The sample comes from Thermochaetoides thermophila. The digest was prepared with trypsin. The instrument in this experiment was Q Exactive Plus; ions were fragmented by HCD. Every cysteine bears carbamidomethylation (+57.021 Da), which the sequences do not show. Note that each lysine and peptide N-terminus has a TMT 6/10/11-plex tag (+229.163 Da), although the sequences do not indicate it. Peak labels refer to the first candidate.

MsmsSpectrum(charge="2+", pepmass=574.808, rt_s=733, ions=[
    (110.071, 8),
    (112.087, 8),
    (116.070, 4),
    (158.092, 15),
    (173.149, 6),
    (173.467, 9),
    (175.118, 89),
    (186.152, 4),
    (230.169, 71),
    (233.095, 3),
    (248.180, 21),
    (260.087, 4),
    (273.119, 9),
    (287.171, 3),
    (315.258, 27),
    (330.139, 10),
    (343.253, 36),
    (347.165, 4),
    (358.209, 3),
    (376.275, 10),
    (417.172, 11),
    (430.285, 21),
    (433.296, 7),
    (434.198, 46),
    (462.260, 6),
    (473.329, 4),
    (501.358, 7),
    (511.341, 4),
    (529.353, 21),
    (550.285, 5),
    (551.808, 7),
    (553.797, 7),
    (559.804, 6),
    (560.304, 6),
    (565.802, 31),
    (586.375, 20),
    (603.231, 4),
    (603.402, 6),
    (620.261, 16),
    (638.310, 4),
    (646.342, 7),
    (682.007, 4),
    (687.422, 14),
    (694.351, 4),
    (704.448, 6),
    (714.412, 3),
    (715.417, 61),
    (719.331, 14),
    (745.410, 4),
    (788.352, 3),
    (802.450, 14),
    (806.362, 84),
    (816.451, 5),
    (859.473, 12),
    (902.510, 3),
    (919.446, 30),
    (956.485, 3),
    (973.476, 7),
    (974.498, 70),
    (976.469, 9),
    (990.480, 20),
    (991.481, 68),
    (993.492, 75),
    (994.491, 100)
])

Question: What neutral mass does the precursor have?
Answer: It is 1147.601 Da, since (m/z − 1.00728) × 2 gives that value.

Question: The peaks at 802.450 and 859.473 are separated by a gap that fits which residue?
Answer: A gap of 57.023 fits glycine (G), residue mass 57.021.

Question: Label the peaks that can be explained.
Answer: y1 +R 175.12 | y3 +GD 347.17 | y4 +S 434.20 | y6 +GE 620.26 | y7 +V 719.33 | y8 +S 806.36 | b1 +I 343.25 | b2 +S 430.29 | b3 +V 529.35 | b4 +G 586.38 | b5 +E 715.42 | b6 +S 802.45 | b7 +G 859.47 | b8 +D 974.50 | y1-NH3 158.09 | y2-NH3 273.12 | y3-NH3 330.14 | y4-NH3 417.17 | y6-NH3 603.23 | y8-H2O 788.35 | b3-H2O 511.34 | b8-H2O 956.49 | a1 315.26 | a3 501.36 | a5 687.42 | parent-H2O 2+ 565.80 | int. SGD 260.09 | immonium R-NH3 112.09 | intact tag 230.17

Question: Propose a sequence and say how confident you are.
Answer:
1. ISVGESGDR [near certain]

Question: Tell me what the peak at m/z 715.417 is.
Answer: The ion at m/z 715.417 is b5, corresponding to the first 5 residues (ISVGE), charge 1+.

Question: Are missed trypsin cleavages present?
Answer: The peptide contains none.

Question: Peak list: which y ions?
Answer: y1, y3, y4, y6, y7 and y8.